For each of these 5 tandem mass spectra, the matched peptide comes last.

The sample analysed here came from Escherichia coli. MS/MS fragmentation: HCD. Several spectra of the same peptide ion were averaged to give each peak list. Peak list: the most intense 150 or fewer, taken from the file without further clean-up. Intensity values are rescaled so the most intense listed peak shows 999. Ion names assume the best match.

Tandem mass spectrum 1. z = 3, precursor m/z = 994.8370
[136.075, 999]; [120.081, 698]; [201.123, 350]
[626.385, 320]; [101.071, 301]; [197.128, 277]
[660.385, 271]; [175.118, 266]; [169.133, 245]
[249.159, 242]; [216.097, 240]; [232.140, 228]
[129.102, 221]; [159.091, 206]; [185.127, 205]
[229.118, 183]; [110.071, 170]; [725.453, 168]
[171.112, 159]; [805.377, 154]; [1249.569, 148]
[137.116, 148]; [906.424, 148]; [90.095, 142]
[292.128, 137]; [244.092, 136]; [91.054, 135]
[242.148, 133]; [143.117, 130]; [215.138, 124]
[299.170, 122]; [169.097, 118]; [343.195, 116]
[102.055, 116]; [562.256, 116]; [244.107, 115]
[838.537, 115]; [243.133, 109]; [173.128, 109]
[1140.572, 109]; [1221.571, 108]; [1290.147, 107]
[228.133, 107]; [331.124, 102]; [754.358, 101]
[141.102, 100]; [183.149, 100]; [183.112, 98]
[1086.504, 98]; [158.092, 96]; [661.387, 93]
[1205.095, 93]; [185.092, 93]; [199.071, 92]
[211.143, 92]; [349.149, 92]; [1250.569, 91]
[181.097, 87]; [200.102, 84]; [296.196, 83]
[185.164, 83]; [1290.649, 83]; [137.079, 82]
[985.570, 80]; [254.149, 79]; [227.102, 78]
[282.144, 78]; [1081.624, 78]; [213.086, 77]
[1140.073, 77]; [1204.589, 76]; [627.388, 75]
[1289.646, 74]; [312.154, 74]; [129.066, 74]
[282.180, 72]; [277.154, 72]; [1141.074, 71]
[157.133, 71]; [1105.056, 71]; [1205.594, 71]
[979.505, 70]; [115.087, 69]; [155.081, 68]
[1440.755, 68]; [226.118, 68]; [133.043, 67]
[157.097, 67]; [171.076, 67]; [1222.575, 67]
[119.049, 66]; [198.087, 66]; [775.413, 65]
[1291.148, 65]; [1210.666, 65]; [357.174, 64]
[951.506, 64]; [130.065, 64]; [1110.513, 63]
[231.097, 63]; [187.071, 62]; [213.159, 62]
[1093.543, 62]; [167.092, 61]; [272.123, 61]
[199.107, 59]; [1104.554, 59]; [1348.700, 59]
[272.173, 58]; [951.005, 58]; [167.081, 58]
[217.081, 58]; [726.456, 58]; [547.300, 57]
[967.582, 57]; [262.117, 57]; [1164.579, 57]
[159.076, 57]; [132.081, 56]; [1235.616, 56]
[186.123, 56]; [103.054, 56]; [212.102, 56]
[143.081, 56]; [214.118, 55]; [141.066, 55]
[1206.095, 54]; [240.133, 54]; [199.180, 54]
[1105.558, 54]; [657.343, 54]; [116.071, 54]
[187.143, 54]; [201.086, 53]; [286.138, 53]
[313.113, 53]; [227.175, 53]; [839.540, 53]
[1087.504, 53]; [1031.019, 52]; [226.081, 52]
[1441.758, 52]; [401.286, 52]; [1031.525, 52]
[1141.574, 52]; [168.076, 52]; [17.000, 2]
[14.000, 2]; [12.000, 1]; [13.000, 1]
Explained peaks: immonium Y (136.075), immonium F (120.081), immonium Q (101.071), y5 (660.385), y1 (175.118), a2 (249.159), internal QGL (299.170), immonium E (102.055), y20 2+ iso1 (1140.572), y23 2+ iso1 (1290.147), y1-NH3 (158.092), y5 iso1 (661.387), y21 2+ iso1 (1205.095), internal YQG (349.149), y23 2+ iso2 (1290.649), immonium Y iso1 (137.079), y20 2+ (1140.073), y21 2+ (1204.589), y23 2+ (1289.646), b2 (277.154), y20 2+ iso2 (1141.074), b20 2+ iso1 (1105.056), y21 2+ iso2 (1205.594), y8 (979.505), immonium C(cam) (133.043), y23 2+ iso3 (1291.148), y17 2+ iso1 (951.506), y9 (1093.543), b20 2+ (1104.554), y12 (1348.700), y17 2+ (951.005), y4 (547.300), y10 (1164.579), y11 (1235.616), y21 2+ iso3 (1206.095), b20 2+ iso2 (1105.558), b19 2+ (1031.019), b19 2+ iso1 (1031.525), y20 2+ iso3 (1141.574)
Peptide matches: {"LYQGLEAFC[+57.0215]PLRADIAANGFDILC[+57.0215]VR": 0.99}

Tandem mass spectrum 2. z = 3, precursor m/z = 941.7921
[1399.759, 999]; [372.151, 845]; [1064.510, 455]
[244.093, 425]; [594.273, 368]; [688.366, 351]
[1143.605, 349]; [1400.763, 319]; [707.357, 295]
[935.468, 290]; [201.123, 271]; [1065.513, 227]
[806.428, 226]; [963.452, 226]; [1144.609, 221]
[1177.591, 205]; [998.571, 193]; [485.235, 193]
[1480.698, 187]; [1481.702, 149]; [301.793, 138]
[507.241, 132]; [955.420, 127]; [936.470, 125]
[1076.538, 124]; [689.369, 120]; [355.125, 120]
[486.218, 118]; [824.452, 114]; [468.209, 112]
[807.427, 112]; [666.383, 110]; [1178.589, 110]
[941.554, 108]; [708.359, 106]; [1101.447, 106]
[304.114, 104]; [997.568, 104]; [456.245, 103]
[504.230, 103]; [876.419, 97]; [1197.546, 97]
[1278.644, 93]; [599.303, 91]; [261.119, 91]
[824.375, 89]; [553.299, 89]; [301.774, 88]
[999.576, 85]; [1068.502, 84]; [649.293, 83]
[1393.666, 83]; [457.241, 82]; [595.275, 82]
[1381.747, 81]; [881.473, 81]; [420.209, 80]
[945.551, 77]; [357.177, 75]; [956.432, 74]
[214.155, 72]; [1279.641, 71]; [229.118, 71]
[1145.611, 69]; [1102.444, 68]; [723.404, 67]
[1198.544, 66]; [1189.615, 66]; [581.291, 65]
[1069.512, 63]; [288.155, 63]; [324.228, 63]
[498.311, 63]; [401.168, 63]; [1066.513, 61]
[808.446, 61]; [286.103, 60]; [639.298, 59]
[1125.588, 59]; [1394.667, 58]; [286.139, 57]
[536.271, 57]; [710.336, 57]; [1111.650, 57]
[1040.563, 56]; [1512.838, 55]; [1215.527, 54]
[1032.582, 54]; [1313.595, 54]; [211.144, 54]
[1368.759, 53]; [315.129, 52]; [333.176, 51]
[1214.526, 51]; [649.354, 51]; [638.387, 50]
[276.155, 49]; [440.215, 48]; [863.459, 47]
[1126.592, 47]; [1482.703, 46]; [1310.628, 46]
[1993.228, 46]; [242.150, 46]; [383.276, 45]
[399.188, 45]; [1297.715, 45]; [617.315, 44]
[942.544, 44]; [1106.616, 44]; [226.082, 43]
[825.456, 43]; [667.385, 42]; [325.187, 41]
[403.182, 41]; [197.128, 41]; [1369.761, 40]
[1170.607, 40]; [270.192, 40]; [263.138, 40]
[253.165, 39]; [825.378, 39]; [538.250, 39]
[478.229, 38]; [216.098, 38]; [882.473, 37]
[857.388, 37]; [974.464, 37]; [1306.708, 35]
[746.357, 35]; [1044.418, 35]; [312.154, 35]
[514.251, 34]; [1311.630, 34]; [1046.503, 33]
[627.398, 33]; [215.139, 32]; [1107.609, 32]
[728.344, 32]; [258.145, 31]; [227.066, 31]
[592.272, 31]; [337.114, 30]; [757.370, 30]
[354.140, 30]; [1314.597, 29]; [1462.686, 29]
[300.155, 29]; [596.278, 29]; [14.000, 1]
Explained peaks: y8 (955.420), y10 (1197.546), y4-NH3 2+ (261.119), y7 (824.375), y9 (1068.502), y8 iso1 (956.432), y10 iso1 (1198.544), y9 iso1 (1069.512), y5 (639.298), y6 (710.336), b9 (1040.563), y2 (276.155), y11 (1310.628), b3 (383.276), b2 (270.192), b2-NH3 (253.165), y7 iso1 (825.378), y4 (538.250), y11 iso1 (1311.630), b5 (627.398), y2-H2O (258.145), b13 2+ (757.370)
Peptide matches: {"LRLPFNNGQETNELELMNATFDEK": 0.90}

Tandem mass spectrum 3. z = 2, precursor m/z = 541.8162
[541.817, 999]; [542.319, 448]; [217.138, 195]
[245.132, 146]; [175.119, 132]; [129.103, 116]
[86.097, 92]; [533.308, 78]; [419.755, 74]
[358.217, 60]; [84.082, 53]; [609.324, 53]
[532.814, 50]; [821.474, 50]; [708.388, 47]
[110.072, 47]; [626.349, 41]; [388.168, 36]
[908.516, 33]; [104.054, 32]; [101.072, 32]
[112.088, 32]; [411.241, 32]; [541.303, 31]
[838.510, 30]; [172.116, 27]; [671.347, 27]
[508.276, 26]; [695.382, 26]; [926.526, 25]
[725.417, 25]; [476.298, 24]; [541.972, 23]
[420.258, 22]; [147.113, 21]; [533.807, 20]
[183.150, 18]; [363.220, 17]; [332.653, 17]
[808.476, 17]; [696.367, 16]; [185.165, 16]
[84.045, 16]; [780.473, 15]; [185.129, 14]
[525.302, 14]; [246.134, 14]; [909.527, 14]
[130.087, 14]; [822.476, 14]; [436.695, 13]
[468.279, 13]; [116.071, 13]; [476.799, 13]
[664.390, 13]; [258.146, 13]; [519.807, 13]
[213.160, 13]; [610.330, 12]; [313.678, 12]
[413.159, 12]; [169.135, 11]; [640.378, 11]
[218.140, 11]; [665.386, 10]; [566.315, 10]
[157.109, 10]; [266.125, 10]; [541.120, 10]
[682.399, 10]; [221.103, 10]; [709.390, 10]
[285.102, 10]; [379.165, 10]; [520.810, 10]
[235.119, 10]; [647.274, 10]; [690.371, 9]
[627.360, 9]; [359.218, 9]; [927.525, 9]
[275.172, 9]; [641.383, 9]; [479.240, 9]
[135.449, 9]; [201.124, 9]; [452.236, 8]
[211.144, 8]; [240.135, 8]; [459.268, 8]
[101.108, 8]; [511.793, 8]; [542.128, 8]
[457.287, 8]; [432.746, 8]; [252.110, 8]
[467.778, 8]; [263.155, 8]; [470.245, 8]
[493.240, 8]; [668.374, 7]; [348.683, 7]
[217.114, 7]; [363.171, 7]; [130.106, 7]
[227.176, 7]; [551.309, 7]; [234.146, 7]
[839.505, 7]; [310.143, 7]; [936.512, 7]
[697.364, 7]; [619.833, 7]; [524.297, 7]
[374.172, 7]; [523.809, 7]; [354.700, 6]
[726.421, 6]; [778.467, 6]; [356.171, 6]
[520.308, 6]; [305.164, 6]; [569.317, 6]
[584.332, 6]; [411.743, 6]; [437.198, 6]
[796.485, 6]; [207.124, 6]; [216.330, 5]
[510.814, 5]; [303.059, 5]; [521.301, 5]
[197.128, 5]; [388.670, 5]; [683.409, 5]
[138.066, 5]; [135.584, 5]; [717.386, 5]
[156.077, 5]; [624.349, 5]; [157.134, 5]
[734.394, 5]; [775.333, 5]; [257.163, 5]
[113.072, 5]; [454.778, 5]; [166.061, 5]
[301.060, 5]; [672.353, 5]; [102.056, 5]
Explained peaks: parent 2+ (541.817), parent 2+ iso1 (542.319), a2 (217.138), b2 (245.132), y1 (175.119), immonium L/I (86.097), parent-NH3 2+ (533.308), y7 2+ (419.755), b3 (358.217), y5-NH3 (609.324), parent-H2O 2+ (532.814), y7-NH3 (821.474), y6-NH3 (708.388), immonium H (110.072), y5 (626.349), b8 (908.516), immonium M (104.054), immonium R-NH3 (112.088), y7-NH3 2+ (411.241), y7 (838.510), y4-NH3 (508.276), y6 (725.417), y8 2+ (476.298), y7 2+ iso1 (420.258), parent-NH3 2+ iso1 (533.807), internal LV-CO (185.165), y4 (525.302), b2 iso1 (246.134), b8 iso1 (909.527), y7-NH3 iso1 (822.476), y3 (468.279), y8 2+ iso1 (476.799), internal VTG (258.146), internal LV (213.160), y5-NH3 iso1 (610.330), y5 2+ (313.678), a2 iso1 (218.140), y1-H2O (157.109), y6-NH3 iso1 (709.390), y5 iso1 (627.360), b3 iso1 (359.218), internal VT (201.124), internal TGHR (452.236), internal VTG-H2O (240.135), b4 (457.287), y4 2+ (263.155), internal IL (227.176), y7 iso1 (839.505), y6-NH3 2+ (354.700), y6 iso1 (726.421), y5-NH3 2+ (305.164), y7-NH3 2+ iso1 (411.743)
Peptide matches: {"MILVTGHRR": 0.99}

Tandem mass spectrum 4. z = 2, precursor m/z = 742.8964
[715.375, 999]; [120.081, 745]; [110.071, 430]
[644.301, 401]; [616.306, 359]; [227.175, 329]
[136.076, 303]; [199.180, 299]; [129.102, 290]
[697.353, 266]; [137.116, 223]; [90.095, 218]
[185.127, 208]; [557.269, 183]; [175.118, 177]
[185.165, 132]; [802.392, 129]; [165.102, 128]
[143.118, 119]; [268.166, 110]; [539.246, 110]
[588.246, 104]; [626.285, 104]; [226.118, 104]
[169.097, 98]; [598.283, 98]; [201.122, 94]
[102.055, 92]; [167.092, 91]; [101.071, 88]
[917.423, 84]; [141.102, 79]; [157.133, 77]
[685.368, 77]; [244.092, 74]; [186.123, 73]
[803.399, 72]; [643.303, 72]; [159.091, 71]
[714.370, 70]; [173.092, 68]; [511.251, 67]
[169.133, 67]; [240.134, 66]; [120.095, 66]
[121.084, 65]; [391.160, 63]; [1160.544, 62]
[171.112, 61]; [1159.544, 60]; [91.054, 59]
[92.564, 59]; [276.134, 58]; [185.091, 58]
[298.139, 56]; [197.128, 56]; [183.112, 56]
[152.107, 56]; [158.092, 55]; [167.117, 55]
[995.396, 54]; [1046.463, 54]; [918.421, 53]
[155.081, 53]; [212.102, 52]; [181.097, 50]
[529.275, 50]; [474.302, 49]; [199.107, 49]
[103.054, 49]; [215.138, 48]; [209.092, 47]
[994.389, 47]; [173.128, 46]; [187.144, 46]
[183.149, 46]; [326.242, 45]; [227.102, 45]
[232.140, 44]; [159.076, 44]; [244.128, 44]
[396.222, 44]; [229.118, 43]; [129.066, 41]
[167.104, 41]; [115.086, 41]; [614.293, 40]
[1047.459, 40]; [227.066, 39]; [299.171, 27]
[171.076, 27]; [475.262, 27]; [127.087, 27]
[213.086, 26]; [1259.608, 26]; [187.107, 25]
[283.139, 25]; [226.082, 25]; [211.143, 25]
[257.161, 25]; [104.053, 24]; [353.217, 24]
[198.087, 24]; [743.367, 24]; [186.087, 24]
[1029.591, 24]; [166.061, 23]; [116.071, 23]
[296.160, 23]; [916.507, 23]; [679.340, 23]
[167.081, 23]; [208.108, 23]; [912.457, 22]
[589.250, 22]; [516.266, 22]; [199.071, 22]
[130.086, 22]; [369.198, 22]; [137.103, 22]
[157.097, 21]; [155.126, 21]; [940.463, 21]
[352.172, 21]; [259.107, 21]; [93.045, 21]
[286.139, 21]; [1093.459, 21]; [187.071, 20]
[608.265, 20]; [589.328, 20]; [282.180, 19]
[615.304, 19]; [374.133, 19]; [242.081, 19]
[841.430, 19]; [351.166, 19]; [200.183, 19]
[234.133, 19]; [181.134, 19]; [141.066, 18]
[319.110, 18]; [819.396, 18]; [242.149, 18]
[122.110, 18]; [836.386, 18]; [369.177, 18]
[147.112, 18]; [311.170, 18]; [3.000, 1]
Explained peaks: immonium F (120.081), immonium H (110.071), b2 (227.175), a2 (199.180), y1 (175.118), y7 (802.392), immonium E (102.055), immonium Q (101.071), y8 (917.423), y7 iso1 (803.399), immonium F iso1 (121.084), y10 iso1 (1160.544), y10 (1159.544), y1-NH3 (158.092), y9 (1046.463), y8 iso1 (918.421), b3 (326.242), y2 (232.140), y9 iso1 (1047.459), y4 (516.266), y3 (369.198), y3-NH3 (352.172), a2 iso1 (200.183)
Peptide matches: {"LLVLEDGTQFHGR": 0.99}

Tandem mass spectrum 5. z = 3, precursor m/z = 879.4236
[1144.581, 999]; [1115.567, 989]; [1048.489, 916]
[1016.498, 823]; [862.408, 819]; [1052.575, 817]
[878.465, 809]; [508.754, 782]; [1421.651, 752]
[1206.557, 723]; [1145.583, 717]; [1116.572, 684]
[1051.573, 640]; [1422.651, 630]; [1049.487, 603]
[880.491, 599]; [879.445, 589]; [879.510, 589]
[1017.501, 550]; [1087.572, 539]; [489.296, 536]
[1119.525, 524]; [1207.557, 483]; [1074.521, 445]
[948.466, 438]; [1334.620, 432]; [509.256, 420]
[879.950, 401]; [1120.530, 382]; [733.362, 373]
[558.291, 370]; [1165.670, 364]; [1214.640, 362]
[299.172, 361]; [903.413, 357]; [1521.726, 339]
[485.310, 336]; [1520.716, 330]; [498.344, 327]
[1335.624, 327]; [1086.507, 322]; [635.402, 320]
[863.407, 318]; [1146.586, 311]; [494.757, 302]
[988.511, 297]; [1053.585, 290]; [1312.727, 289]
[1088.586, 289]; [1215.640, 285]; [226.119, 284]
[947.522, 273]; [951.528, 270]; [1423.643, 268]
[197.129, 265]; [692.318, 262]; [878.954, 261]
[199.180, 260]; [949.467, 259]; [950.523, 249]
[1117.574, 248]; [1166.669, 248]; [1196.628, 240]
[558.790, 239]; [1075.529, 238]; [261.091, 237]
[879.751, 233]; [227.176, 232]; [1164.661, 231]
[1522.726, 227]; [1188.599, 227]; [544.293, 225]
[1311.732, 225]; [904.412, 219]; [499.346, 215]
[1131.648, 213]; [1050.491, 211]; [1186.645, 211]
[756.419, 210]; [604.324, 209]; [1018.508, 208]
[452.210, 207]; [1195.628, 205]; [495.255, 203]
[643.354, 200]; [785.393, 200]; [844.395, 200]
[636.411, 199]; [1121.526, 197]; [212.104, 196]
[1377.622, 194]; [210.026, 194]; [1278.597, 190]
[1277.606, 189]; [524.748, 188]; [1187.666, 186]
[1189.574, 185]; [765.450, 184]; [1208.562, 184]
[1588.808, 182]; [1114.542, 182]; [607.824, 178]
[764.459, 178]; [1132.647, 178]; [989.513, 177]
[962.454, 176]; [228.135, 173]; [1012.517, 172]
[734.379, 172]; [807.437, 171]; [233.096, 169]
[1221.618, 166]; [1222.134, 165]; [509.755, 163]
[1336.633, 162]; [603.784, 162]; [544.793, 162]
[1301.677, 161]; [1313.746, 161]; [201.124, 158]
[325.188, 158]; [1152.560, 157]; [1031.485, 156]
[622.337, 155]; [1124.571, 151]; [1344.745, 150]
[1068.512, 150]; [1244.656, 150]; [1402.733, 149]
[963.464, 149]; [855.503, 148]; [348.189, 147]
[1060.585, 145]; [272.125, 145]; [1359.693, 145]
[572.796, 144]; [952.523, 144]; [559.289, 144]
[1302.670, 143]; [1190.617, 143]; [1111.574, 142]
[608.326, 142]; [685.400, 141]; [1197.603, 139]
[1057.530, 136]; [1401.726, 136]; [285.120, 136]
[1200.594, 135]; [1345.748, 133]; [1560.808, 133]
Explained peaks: y19-H2O 2+ (1115.567), y7 (1048.489), y6 (862.408), y12 (1421.651), y9 (1206.557), y12 iso1 (1422.651), y7 iso1 (1049.487), y3 (489.296), y8 (1119.525), y9 iso1 (1207.557), y11 (1334.620), y8 iso1 (1120.530), y5 (733.362), y13 iso1 (1521.726), y13 (1520.716), y11 iso1 (1335.624), y6 iso1 (863.407), y12 iso2 (1423.643), b5 (692.318), b2 (261.091), y13 iso2 (1522.726), y20 2+ (1188.599), y7 iso2 (1050.491), y4 (604.324), y6-H2O (844.395), y8 iso2 (1121.526), y10 iso1 (1278.597), y10 (1277.606), y7 2+ (524.748), y9 iso2 (1208.562), b15 (1588.808), a2 (233.096), y11 iso2 (1336.633), y9 2+ (603.784), b20 2+ (1152.560), y19 2+ (1124.571), b12 (1359.693), b10-H2O (1197.603), a15 (1560.808)
Peptide matches: {"MEQFRPN[+0.9840]LVVSGASAWEEDRWK": 0.99}